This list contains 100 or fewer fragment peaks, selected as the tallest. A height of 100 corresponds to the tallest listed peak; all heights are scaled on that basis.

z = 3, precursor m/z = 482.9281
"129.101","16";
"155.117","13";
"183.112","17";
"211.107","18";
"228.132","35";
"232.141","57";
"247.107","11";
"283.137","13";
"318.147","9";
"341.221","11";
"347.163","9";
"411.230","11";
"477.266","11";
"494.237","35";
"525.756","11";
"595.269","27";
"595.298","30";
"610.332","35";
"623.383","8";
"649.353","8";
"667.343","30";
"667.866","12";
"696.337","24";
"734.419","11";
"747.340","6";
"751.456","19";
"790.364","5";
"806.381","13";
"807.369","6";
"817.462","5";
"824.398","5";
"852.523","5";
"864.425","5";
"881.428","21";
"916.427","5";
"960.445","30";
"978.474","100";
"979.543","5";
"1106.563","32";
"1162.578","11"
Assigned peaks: y2+ +GR (232.141) | y3+ +D (347.163) | y4+ +F (494.237) | y6+ +TT (696.337) | y7+ +Q (824.398) | y8+ +G (881.428) | y9+ +P (978.474) | y10+ +K (1106.563) | y11++ +I (610.332) | y12++ +N (667.343) | b2+ +LN (228.132) | b3+ +I (341.221) | b6+ +KPG (623.383) | b7+ +Q (751.456) | b9++ +TT (477.266) | y7-H2O+ (806.381) | y7-NH3+ (807.369) | y9-H2O+ (960.445) | b2-NH3+ (211.107) | b7-NH3+ (734.419)
Possible identities:
1. LNIKPGQTTFDGR 99%
Mods: none | Formula: C63H103N19O20 | Theoretical neutral mass: 1445.7627 Da | Precursor mass error: -0.1 ppm | Matched intensity: 69% | Protein match: NADH-quinone oxidoreductase subunit E (nuoE, P0AFD1) | Residues: 113-125 | Taxon: Escherichia coli | Neutral mass: 1445.762 Da | Residues whose order the peaks leave open: G12-R13

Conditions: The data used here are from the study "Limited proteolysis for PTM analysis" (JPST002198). A mycobacterial DNA-binding protein with a long lysine-rich intrinsically disordered region was analysed for post-translational modifications by limited trypsin proteolysis. The native mycobacterial protein was compared with a recombinant version expressed in E. coli, which lacked the lysine methylation. Cleavage enzyme: trypsin. Source instrument: TripleTOF 5600.